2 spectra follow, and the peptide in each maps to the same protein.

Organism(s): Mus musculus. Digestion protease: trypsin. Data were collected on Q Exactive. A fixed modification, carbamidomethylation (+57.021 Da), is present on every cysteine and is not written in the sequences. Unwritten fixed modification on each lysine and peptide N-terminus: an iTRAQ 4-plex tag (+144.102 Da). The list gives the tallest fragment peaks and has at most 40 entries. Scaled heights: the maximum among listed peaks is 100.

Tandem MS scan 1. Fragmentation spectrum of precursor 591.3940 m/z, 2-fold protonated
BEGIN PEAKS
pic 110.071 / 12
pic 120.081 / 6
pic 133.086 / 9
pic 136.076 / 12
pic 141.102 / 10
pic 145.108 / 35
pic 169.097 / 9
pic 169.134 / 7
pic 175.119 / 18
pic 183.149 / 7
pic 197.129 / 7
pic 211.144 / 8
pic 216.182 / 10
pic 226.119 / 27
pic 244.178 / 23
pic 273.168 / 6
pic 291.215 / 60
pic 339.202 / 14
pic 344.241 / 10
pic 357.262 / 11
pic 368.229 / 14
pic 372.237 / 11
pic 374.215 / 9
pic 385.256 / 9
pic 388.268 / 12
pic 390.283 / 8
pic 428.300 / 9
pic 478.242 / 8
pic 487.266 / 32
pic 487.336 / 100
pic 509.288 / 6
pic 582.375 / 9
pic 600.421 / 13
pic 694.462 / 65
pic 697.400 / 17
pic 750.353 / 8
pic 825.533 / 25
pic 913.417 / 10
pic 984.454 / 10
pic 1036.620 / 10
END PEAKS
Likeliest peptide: VLPQIPVK [near certain, 99%]
Peak assignments: 145.108 [intact tag]; 216.182 [a1]; 244.178 [b1]; 291.215 [y1]; 339.202 [internal LPQ]; 357.262 [b2]; 390.283 [y2]; 487.336 [y3]; 582.375 [b4]; 600.421 [y4]; 825.533 [y6]

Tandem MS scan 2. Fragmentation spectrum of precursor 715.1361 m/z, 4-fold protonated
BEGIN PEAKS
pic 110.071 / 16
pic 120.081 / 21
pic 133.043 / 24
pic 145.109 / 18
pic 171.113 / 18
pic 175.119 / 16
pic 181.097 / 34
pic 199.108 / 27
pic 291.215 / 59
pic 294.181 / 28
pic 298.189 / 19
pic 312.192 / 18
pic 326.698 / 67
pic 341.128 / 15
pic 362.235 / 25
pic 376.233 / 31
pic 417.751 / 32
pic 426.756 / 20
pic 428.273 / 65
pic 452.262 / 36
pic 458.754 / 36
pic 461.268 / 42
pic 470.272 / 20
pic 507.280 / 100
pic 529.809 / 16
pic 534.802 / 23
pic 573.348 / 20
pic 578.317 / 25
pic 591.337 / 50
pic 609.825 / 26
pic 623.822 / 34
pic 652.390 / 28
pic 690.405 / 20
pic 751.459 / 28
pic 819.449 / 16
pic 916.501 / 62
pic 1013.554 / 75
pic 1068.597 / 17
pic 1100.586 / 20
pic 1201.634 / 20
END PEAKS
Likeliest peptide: LLSHGVTSFCPTLVTSPPEVYHK [near certain, 99%]
Peak assignments: 110.071 [Imm-H]; 120.081 [Imm-F]; 133.043 [Imm-C(cam)]; 145.109 [intact tag]; 171.113 [internal PT-CO]; 181.097 [internal PT-H2O]; 199.108 [internal PT]; 291.215 [y1]; 294.181 [internal PTL-H2O]; 298.189 [b4^2]; 312.192 [internal PTL]; 326.698 [b5^2]; 376.233 [b6^2]; 417.751 [b7-H2O^2]; 426.756 [b7^2]; 428.273 [y2]; 458.754 [y6^2]; 461.268 [b8-H2O^2]; 470.272 [b8^2]; 507.280 [y7^2]; 534.802 [b9-H2O^2]; 591.337 [y3]; 623.822 [b10^2]; 652.390 [b5]; 690.405 [y4]; 751.459 [b6]; 819.449 [y5]; 916.501 [y6]; 1013.554 [y7]; 1068.597 [b9-H2O]; 1100.586 [y8]; 1201.634 [y9]

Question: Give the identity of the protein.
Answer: N-acetylglucosamine-6-phosphate deacetylase (Amdhd2, Q8JZV7).

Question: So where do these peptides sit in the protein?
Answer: LLSHGVTSFCPTLVTSPPEVYHK (98-120), VLPQIPVK (121-128).

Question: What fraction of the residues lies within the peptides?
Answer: 31 of 409 amino acid residues (8%).